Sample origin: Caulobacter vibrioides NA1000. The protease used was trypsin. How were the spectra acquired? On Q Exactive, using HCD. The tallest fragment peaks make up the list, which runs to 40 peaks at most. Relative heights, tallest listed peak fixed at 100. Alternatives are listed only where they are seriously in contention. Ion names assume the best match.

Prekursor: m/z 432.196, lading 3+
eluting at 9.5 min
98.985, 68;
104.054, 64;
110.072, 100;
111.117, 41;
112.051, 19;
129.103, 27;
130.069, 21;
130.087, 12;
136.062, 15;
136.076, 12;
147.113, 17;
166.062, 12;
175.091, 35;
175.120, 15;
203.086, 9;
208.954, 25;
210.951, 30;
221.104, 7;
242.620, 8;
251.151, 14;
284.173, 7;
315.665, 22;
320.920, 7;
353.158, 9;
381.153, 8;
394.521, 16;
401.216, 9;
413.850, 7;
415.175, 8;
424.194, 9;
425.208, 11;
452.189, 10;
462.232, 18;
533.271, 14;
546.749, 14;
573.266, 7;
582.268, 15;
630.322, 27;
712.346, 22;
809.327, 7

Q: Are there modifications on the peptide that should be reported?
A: No, none to report.

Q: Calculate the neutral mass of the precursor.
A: 1293.566 Da; that is (m/z − 1.00728) times 3.

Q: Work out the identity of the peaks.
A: {"y1 +K": 147.11, "y2 +H": 284.17, "y6": 712.35, "y7++ +H": 425.21, "y10++ +GAD": 546.75, "y11++ +A": 582.27, "b2 +MA": 203.09, "y1-H2O": 129.10, "y1-NH3": 130.09, "y11-H2O++": 573.27, "a2": 175.09, "int(GADH)": 381.15, "imm(M)": 104.05, "imm(H)": 110.07}

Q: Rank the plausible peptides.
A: MAGADHPMEAHK
Match confidence: very high, 99%

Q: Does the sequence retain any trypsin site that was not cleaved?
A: None were missed.

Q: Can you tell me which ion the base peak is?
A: m/z: 110.072 | Ion: imm(H) | Description: the immonium ion of histidine

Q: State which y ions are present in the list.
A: y1, y2, y6, y7, y10 and y11.